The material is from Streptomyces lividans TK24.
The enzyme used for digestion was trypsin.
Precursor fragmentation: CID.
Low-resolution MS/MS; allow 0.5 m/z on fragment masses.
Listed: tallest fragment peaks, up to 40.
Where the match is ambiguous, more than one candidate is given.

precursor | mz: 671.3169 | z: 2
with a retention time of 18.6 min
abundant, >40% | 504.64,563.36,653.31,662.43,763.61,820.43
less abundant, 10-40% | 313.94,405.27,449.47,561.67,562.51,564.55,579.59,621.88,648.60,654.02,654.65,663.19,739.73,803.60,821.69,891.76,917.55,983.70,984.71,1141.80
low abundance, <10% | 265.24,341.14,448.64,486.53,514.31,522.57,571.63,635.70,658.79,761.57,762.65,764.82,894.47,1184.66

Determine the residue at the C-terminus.
Arginine, written R.

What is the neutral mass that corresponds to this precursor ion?
It is 1340.619 Da, since (m/z − 1.00728) × 2 gives that value.

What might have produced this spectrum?
  VTGTYGSLNC[Carbamidomethyl]NR - very strong, 99%

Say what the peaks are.
449.47: y3
504.64: b5-H2O
522.57: b5
563.36: y4
564.55: y4 isotope
571.63: y10 2+
579.59: b6
648.60: b7-H2O
662.43: precursor-H2O 2+
761.57: b8-H2O
763.61: y6
803.60: y7-NH3
820.43: y7
983.70: y8
1141.80: y10

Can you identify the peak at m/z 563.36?
m/z 563.36 is y4: the last 4 residues (NCNR), charge 1+.

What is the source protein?
Secreted protein (SLIV_36430, A0ABN4ELR6), residues 162 to 173.

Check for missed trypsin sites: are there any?
Missed sites: 0.